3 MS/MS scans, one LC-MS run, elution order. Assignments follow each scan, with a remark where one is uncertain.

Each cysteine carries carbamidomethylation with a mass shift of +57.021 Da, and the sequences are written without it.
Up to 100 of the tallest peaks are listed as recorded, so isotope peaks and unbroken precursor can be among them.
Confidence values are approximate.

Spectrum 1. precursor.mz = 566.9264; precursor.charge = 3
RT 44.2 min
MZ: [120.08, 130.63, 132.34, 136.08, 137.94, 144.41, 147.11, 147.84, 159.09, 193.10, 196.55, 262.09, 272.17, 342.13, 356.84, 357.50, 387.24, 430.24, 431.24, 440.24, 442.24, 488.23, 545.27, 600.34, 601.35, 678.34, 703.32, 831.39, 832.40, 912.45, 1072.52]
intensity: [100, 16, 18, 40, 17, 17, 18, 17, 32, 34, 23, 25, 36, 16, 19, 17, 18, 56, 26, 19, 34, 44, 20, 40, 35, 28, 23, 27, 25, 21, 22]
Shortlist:
- TCTSVAFTQTNPEDK (90%)
Annotated peaks: 120.08 (F immonium), 147.11 (y1), 262.09 (b2), 342.13 (internal-PED), 488.23 (y4), 703.32 (y6), 831.39 (y7), 832.40 (y7 M+1)

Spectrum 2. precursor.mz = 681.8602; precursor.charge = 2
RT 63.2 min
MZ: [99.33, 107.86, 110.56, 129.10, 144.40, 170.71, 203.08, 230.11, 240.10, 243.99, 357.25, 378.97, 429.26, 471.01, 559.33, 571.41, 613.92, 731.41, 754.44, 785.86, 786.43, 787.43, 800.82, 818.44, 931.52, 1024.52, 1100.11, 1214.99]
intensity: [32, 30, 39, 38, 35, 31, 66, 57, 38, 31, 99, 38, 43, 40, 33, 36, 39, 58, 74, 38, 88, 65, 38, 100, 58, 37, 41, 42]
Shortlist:
- MATQLSGAVM[Oxidation]PIK (90%)
Annotated peaks: 129.10 (y1-H2O), 203.08 (b2), 357.25 (y3), 731.41 (y7), 754.44 (y8-CH4SO), 818.44 (y8), 931.52 (y9)

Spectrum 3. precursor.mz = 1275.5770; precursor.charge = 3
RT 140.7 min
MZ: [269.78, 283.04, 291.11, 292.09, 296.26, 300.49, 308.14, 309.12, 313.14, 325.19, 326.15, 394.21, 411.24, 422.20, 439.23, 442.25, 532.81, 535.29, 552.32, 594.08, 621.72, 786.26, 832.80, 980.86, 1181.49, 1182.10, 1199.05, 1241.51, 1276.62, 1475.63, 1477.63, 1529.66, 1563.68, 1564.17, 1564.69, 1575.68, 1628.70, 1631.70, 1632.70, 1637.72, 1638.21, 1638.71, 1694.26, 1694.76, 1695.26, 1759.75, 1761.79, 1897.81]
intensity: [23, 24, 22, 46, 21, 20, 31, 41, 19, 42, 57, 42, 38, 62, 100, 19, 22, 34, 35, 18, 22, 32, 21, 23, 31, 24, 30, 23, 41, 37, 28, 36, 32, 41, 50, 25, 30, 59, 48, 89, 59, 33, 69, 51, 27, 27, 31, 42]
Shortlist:
- NPNIIFADADMDLAVEQAHQGVFFNAGQCCTAGSR (60%)
Annotated peaks: 308.14 (b3-H2O), 309.12 (b3-NH3), 325.19 (internal-PNI), 326.15 (b3), 411.24 (a4), 422.20 (b4-NH3), 439.23 (b4), 535.29 (b5-NH3), 552.32 (b5), 1181.49 (y11), 1475.63 (y13), 1563.68 (y29^2), 1628.70 (y30-NH3^2), 1631.70 (y15), 1632.70 (y15 M+1), 1759.75 (y16)

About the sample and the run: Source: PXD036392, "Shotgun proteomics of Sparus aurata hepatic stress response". Sample origin: Sparus aurata. The sample: material: liver; trial: net handling; time: 45 days. Digested with trypsin. For these measurements the instrument was Q Exactive.